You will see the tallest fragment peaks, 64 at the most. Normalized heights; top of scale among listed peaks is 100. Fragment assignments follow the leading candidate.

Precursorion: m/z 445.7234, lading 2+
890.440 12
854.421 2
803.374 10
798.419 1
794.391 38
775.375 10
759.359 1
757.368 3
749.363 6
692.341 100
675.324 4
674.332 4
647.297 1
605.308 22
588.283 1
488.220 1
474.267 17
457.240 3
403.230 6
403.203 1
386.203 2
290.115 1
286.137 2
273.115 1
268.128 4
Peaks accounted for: y3 = 403.230, y4 = 474.267, y5 = 605.308, y6 = 692.341, b3 = 286.137, b5 = 488.220, y3-NH3 = 386.203, y4-NH3 = 457.240, y5-NH3 = 588.283, y6-H2O = 674.332, y7-H2O = 775.375, b3-H2O = 268.128, prec = 890.440, internal SMA = 290.115, internal SMAL = 403.203
Possible identities:
- PTSMALDR, probability 99%
Modifications: none
Elemental formula: C36H63N11O13S
Theoretical neutral mass: 889.4328 Da
Precursor mass error: -0.6 ppm
Bond coverage: 4 of 7
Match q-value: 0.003
Protein match: Phosphoglucomutase-like protein 5 (PGM5, Q15124)
Position in protein: 341-348
Observed mass: 889.432 Da
Termini: one end was not made by the enzyme

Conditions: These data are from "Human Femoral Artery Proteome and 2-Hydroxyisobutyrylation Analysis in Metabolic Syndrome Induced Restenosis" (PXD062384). Sample: Homo sapiens. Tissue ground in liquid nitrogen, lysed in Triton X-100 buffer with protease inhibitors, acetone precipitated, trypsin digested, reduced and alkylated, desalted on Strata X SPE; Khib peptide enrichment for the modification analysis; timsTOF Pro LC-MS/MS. The digest was prepared with trypsin. The instrument was timsTOF Pro. The peak lists were processed by MaxQuant, which moves fragments of known charge to their 1+ m/z.